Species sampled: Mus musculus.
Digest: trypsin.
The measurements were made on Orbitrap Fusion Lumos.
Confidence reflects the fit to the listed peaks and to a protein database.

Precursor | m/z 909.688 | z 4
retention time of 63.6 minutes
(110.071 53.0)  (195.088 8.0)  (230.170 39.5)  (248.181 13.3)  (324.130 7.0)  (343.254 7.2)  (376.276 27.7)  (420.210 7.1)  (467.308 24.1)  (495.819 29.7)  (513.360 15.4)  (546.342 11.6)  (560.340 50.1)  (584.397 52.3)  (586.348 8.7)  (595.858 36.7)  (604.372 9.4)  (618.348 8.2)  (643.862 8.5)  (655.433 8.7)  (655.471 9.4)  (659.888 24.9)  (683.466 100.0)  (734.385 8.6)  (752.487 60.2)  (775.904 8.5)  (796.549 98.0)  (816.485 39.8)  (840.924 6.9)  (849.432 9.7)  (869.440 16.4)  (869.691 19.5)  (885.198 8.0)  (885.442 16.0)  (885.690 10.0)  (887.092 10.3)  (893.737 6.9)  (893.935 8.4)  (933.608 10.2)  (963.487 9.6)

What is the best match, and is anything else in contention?
(+229.16)-LGLAVIHGEAQC(+45.99)TELDM(+15.99)DDGRHS(+79.97)PPM(+15.99)VK(+229.16) [98%]

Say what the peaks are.
Imm-H 110.071, internal HG 195.088, cleaved tag 230.170, internal HGE 324.130, b1 343.254, y1 376.276, b7²⁺ 467.308, b8²⁺ 495.819, b3 513.360, b9²⁺ 560.340, b4 584.397, b10²⁺ 595.858, y3-H2O 604.372, y9-H3PO4²⁺ 618.348, y4-CH4SO 655.433, a5 655.471, b11²⁺ 659.888, b5 683.466, b12²⁺ 734.385, y5-CH4SO 752.487, b13-H2O²⁺ 775.904, b6 796.549, y5 816.485, b14-NH3²⁺ 840.924, b14²⁺ 849.432, precursor-H3PO4⁴⁺ 885.198, precursor-H3PO4⁴⁺ isotope 885.442, precursor-H3PO4⁴⁺ 2nd isotope 885.690, b7 933.608, b16²⁺ 963.487

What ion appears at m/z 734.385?
Peak at m/z 734.385, assigned b12²⁺: the first 12 residues (LGLAVIHGEAQC), charge 2+.

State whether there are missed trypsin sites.
The sequence shows 1: after R21.

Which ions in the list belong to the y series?
y1 and y5.

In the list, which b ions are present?
b1, b3, b4, b5, b6, b7, b8, b9, b10, b11, b12, b14 and b16.